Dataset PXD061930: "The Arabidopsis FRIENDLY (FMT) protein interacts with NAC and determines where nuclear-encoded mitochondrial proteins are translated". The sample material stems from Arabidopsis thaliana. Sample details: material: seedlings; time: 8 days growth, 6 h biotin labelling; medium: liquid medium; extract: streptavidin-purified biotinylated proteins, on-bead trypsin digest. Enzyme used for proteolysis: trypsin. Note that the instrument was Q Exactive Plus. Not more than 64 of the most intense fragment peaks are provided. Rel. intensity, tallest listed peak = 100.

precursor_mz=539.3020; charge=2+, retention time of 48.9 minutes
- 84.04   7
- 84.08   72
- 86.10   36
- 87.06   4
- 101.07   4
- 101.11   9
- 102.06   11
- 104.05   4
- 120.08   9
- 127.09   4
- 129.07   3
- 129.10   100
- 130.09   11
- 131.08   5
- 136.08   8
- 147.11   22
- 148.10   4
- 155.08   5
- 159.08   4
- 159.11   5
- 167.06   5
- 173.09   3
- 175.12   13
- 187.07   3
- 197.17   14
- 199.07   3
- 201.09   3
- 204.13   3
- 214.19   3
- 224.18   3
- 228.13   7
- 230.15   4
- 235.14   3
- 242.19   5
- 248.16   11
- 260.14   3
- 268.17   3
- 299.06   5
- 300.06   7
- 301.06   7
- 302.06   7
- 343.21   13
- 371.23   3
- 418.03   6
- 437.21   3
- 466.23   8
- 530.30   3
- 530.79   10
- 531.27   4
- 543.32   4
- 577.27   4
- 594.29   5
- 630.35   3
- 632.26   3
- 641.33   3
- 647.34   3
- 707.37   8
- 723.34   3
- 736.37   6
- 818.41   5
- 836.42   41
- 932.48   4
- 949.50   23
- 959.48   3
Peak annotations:
- 147.11: y1 +K
- 248.16: y2 +T
- 466.23: y4 +SM
- 594.29: y5 +Q
- 707.37: y6 +I
- 836.42: y7 +E
- 949.50: y8 +I
- 242.19: b2 +KI
- 371.23: b3 +E
- 129.10: y1-18
- 130.09: y1-17
- 230.15: y2-18
- 577.27: y5-17
- 818.41: y7-18
- 932.48: y8-17
- 224.18: b2-18
- 101.11: a1
- 214.19: a2
- 530.30: p-18^2+
- 530.79: p-17^2+
- 84.04: E-18 immonium
- 84.08: K-17 immonium
- 86.10: L/I immonium
- 101.07: Q immonium
- 102.06: E immonium
- 104.05: M immonium
Top hit: KIEIQSMTK, probability 99%
Mods: none
Precursor mass error: -0.5 ppm
Cleavages seen: 7 of 8
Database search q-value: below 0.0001
Observed mass: 1076.589 Da
Residues the ladder does not order: S6-M7